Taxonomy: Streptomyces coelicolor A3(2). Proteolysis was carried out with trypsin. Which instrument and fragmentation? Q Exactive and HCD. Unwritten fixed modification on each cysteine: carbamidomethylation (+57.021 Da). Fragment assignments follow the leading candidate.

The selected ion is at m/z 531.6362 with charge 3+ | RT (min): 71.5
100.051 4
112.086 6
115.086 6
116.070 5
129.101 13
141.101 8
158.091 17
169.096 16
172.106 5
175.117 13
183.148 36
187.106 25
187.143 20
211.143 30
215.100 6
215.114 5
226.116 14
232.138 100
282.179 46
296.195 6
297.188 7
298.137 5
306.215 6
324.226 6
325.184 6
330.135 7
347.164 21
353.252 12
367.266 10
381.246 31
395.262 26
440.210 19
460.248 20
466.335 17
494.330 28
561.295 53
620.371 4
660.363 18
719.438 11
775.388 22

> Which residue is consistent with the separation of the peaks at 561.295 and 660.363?
The gap is 99.068, which matches valine (V), residue mass 99.068.

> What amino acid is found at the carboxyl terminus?
Arginine, R.

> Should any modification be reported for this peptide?
Negative.

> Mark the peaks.
232.138 (y2) | 561.295 (y5) | 282.179 (int(PIA)) | 183.148 (a2) | 381.246 (int(PIAV)) | 211.143 (b2) | 494.330 (b5) | 395.262 (b4) | 187.106 (int(VD-CO)) | 775.388 (y7) | 347.164 (y3) | 460.248 (y4) | 440.210 (int(PAGVD)) | 660.363 (y6) | 158.091 (y1-NH3) | 466.335 (a5) | 169.096 (int(PA)) | 226.116 (int(PAG)) | 175.117 (y1) | 719.438 (b8) | 367.266 (a4) | 141.101 (int(PA-CO)) | 330.135 (y3-NH3) | 325.184 (int(VPAG)) | 324.226 (b3) | 215.100 (int(VD)) | 306.215 (b3-H2O) | 112.086 (imm(R-NH3)) | 215.114 (y2-NH3)

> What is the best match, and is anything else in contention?
LPIAVPAGVDVTIDGR
Match confidence: almost certain

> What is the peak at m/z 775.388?
The signal at m/z 775.388 corresponds to y7, namely the last 7 residues (DVTIDGR), charge 1+.